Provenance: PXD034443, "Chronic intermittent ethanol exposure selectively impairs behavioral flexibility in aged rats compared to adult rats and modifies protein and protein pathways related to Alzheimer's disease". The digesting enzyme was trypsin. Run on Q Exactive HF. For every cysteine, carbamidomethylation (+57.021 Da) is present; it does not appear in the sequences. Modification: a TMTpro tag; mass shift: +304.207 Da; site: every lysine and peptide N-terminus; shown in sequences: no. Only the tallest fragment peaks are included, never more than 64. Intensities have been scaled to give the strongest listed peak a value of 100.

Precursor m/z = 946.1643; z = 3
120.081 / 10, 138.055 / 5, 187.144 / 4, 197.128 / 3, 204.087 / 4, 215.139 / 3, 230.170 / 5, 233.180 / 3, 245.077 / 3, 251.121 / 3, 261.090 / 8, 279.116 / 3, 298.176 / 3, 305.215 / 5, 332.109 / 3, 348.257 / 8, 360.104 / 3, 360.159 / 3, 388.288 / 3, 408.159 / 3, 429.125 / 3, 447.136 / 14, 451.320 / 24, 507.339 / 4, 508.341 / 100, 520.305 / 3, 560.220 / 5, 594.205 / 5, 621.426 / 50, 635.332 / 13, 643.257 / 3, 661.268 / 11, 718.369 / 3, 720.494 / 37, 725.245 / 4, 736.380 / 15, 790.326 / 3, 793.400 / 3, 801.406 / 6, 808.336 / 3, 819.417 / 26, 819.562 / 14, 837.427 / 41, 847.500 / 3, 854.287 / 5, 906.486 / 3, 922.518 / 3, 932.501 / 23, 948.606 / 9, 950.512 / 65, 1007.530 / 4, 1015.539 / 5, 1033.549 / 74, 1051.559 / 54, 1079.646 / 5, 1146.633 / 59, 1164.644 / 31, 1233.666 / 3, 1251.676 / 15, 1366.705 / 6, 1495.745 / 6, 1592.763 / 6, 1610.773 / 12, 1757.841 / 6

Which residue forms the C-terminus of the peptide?
Lysine [K].

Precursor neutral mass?
With 1.00728 as the proton mass, (m/z − 1.00728) × 3 = 2835.471 Da.

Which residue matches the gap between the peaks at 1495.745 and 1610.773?
Observed 115.028, residue mass 115.027, matched to aspartate (D).

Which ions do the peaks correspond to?
120.08 = immonium F, 187.14 = int TI-CO, 197.13 = int TI-H2O, 215.14 = int TI, 245.08 = int DE, 251.12 = int FM-CO, 261.09 = int ME, 279.12 = int FM, 305.22 = cleaved tag, 332.11 = int SDE, 360.10 = int DED, 360.16 = int MEV, 408.16 = int FME, 447.14 = int SDED, 451.32 = y1+, 508.34 = y2+, 520.31 = b3+, 621.43 = y3+, 635.33 = b4+, 718.37 = b5-H2O+, 720.49 = y4+, 736.38 = b5+, 819.42 = b6-H2O+, 819.56 = y5+, 837.43 = b6+, 922.52 = a7+, 932.50 = b7-H2O+, 948.61 = y6+, 950.51 = b7+, 1033.55 = b8-H2O+, 1051.56 = b8+, 1079.65 = y7+, 1146.63 = b9-H2O+, 1164.64 = b9+, 1233.67 = b10-H2O+, 1251.68 = b10+, 1366.71 = b11+, 1495.75 = b12+, 1592.76 = b13-H2O+, 1610.77 = b13+, 1757.84 = b14+

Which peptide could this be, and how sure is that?
GSADTTITISDEDFMEVVLGK
Reliability: near certain

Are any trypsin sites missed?
There are none.

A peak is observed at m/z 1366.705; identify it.
Assignment for m/z 1366.705: b11+, i.e. the first 11 residues (GSADTTITISD), charge 1+.

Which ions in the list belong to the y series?
y1, y2, y3, y4, y5, y6 and y7.